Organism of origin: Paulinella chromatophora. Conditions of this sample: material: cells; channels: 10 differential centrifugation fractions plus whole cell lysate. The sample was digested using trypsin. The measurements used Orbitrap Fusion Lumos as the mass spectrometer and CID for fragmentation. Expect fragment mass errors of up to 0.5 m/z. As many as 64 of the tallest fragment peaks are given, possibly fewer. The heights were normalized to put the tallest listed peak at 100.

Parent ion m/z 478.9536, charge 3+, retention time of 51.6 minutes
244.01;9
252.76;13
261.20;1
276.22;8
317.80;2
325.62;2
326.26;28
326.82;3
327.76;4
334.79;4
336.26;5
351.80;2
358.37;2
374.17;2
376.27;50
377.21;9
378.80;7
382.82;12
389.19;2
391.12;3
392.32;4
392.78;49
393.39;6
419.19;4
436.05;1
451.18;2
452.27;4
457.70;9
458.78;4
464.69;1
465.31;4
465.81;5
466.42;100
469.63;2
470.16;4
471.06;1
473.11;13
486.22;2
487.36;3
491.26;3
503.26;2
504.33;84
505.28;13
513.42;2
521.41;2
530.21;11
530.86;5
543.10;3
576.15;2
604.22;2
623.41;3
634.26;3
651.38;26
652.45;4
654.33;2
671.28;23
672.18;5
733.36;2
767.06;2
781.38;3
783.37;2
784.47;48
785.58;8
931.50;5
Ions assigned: y1 376.27, y2 504.33, y2++ 252.76, y3 651.38, y3++ 326.26, y4++ 382.82, b5 671.28, b5++ 336.26, b6 784.47, b6++ 392.78, b7 931.50, b7++ 466.42, b8++ 530.21, b5-NH3 654.33, b7-H2O++ or b7-NH3++ 457.70, precursor-H2O+++ 473.11, y1 13C 377.21, y2 13C 505.28, y3 13C 652.45, b5 13C 672.18, b6 13C 785.58
Candidate: (+229.16)-QAGGQLFQK(+229.16)
Confidence: confident
Other contenders: -
Mass error: -0.5 ppm
Share of listed intensity explained: 80%
Bond coverage: 4 of 8
Precursor neutral mass: 1433.839 Da